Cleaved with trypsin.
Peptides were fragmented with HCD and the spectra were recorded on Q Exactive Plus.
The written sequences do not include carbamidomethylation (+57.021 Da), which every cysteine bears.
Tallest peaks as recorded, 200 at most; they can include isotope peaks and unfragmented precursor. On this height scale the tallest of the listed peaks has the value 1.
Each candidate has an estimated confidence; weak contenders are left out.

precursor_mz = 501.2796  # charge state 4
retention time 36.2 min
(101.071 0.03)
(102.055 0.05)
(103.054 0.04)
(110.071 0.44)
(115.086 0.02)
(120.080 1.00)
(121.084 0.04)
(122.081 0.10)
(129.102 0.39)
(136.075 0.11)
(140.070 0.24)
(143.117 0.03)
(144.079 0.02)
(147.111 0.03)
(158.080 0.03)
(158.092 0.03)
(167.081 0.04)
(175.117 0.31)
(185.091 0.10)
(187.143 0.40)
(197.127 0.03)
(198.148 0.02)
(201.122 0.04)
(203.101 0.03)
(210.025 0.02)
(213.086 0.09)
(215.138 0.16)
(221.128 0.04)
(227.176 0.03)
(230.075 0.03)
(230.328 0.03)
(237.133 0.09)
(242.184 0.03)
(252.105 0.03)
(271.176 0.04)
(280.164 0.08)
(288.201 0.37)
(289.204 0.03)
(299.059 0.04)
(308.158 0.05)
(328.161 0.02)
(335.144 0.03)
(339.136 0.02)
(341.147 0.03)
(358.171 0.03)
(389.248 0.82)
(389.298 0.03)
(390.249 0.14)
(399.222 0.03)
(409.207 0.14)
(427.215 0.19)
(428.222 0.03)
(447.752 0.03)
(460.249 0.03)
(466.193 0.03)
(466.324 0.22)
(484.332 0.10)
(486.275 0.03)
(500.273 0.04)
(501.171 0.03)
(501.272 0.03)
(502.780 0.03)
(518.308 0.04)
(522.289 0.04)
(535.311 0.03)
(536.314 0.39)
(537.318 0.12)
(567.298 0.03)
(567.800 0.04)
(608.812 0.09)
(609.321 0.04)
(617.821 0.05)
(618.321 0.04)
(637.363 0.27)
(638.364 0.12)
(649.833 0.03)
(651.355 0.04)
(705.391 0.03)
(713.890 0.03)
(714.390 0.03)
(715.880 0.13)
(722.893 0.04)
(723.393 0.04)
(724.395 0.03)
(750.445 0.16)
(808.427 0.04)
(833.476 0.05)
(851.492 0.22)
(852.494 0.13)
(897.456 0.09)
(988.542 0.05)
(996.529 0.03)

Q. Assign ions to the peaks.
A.
| m/z | ion |
|---|---|
| 175.12 | y1 |
| 288.20 | y2 |
| 389.25 | y3 |
| 536.31 | y4 |
| 637.36 | y5 |
| 750.45 | y6 |
| 851.49 | y7 |
| 988.54 | y8 |
| 722.89 | y12(2+) |
| 158.09 | y1-NH3 |
| 271.18 | y2-NH3 |
| 518.31 | y4-H2O |
| 833.48 | y7-H2O |
| 535.31 | y9-H2O(2+) |
| 713.89 | y12-H2O(2+) |
| 213.09 | b2-H2O |
| 427.22 | b4-H2O |
| 897.46 | b8-H2O |
| 996.53 | b9-H2O |
| 567.30 | b10-H2O(2+) |
| 617.82 | b11-H2O(2+) |
| 102.06 | a1 |
| 203.10 | a2 |
| 501.27 | precursor(4+) |
| 187.14 | internal TL-CO |
| 197.13 | internal TL-H2O |
| 215.14 | internal TL |
| 230.08 | internal ND |
| 237.13 | internal VH |
| 242.18 | internal LK |
| 358.17 | internal KND |
| 110.07 | immonium H |
| 120.08 | immonium F |
| 121.08 | immonium F 13C |
| 289.20 | y2 13C |
| 390.25 | y3 13C |
| 428.22 | b4-H2O 13C |
| 537.32 | y4 13C |
| 567.80 | b10-H2O(2+) 13C |
| 618.32 | b11-H2O(2+) 13C |
| 638.36 | y5 13C |
| 714.39 | y12-H2O(2+) 13C |
| 723.39 | y12(2+) 13C |
| 852.49 | y7 13C |

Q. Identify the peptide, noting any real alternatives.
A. ETLTLKNDVHTLTFTLR
Confidence in the match: 99%

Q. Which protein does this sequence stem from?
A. Heat shock protein HslJ (VC_1663, Q9KRH9), residues 127 to 143.

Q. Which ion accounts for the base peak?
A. Assignment for m/z 120.080: immonium F, i.e. the immonium ion of phenylalanine.

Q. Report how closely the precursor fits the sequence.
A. Theoretical m/z = 501.2796, thus error = -0.1 ppm.